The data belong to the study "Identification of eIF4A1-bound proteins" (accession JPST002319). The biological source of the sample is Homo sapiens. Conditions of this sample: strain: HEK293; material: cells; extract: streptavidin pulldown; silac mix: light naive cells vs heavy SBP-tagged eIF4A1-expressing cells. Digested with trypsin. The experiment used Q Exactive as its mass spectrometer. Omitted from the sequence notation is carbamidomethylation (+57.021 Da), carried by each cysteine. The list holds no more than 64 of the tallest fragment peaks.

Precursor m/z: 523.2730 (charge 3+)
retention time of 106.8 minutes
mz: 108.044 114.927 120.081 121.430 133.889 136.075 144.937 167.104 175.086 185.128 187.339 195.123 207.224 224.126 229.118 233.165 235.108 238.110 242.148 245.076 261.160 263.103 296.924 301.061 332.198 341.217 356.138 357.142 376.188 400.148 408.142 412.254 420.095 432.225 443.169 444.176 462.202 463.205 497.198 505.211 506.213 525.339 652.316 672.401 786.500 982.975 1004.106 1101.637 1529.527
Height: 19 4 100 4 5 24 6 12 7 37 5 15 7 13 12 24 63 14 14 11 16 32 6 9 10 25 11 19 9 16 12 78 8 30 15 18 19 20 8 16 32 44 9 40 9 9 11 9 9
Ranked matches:
* DFLDEYIFLAVGR[Label:13C(6)15N(4)] | very high
Modified residues: a heavy SILAC label on R13 | Chemical formula: C68[13C]6H108N12[15N]4O21 | Matched intensity: 58% | Cleavages seen: 8 of 12 | Precursor neutral mass: 1566.797 Da | Order not fixed by the main ion series: D1-F2, D4-I7
Peak labels:
m/z 185.128: y1
m/z 242.148: y2
m/z 341.217: y3
m/z 412.254: y4
m/z 525.339: y5
m/z 672.401: y6
m/z 263.103: b2
m/z 376.188: b3
m/z 235.108: a2
m/z 229.118: internal LD
m/z 233.165: internal FL-CO
m/z 245.076: internal DE
m/z 261.160: internal FL
m/z 332.198: internal FLA
m/z 408.142: internal DEY
m/z 120.081: imm. F
m/z 136.075: imm. Y